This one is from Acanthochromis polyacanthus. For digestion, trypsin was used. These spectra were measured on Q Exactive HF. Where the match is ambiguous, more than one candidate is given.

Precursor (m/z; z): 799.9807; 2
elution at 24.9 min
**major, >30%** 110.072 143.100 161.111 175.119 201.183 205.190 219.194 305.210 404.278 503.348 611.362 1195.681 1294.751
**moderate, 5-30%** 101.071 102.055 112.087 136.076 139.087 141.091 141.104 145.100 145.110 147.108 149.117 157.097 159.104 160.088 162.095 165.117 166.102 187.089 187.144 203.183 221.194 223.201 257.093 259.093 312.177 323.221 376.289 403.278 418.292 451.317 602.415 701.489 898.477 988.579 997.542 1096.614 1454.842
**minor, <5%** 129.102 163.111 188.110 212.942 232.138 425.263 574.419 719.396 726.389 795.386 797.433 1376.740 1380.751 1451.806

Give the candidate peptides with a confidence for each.
* [iTRAQ8plex]-VVVVTADSVIHR: high, 99%

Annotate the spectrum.
404.278 → b1
1195.681 → y11
611.362 → y5
175.119 → y1
305.210 → whole tag
503.348 → b2
110.072 → Imm-H
1096.614 → y10
602.415 → b3
997.542 → y9
376.289 → a1
898.477 → y8
701.489 → b4
112.087 → Imm-R-17
312.177 → y2
425.263 → y3
726.389 → y6
574.419 → a3
797.433 → y7